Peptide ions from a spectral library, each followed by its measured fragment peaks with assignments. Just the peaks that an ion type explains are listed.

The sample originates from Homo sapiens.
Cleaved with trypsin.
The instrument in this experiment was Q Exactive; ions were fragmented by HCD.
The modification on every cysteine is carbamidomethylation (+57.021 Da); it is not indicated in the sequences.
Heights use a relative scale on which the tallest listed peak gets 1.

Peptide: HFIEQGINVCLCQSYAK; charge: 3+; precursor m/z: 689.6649
101.0712|0.15(imm Q) 102.0552|0.20(imm E) 110.0713|0.51(imm H) 120.0807|0.34(imm F) 129.1020|1.00(y1-18) 130.0861|0.20(y1-17) 133.0427|0.22(imm C(cam)) 136.0754|0.62(imm Y) 147.1125|0.27(y1) 201.1229|0.25(y2-17)
218.1493|0.13(y2) 246.1259|0.11(int(CL-28)) 251.1018|0.10(int(SY)) 274.1212|0.10(int(CL)) 285.1344|0.20(b2) 289.0957|0.09(int(CQ)) 398.2169|0.10(b3) 468.2441|0.22(y4) 519.7719|0.10(b9^2+) 527.2604|0.17(b4)
596.3027|0.14(y5) 655.3180|0.16(b5) 695.3151|0.10(b6-17) 712.3391|0.69(b6) 756.3323|0.42(y6) 797.4256|0.10(a7) 825.4218|0.27(b7) 869.4133|0.41(y7) 939.4667|0.35(b8) 1029.4454|0.59(y8)
1038.5309|0.12(b9) 1128.5106|0.16(y9) 1242.5591|0.17(y10)
Match probability: 0.99

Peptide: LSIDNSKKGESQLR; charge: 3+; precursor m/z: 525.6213
102.0551|0.05(imm E) 173.1282|0.34(a2) 175.1186|0.08(y1) 201.1230|0.21(b2) 216.1339|0.05(int(SK)) 230.0765|0.03(int(DN)) 316.1502|0.03(int(SID)) 430.1941|0.03(int(SIDN)) 458.9148|0.05(y12^3+) 473.2764|0.06(y8^2+)
487.9252|0.04(y13^3+) 503.2924|0.10(y4) 516.7974|0.05(y9^2+) 565.3011|0.06(y10-17^2+) 573.8132|0.28(y10^2+) 622.3214|0.05(y11-18^2+) 622.8141|0.09(y11-17^2+) 631.3262|0.60(y11^2+) 678.8625|0.03(y12-18^2+) 687.8680|0.52(y12^2+)
689.3555|0.43(y6) 722.3786|0.08(y13-18^2+) 722.8737|0.11(y13-17^2+) 731.3837|1.00(y13^2+) 817.4498|0.37(y7) 945.5461|0.09(y8) 1032.5757|0.05(y9) 1261.6443|0.04(y11)
Match probability: 0.99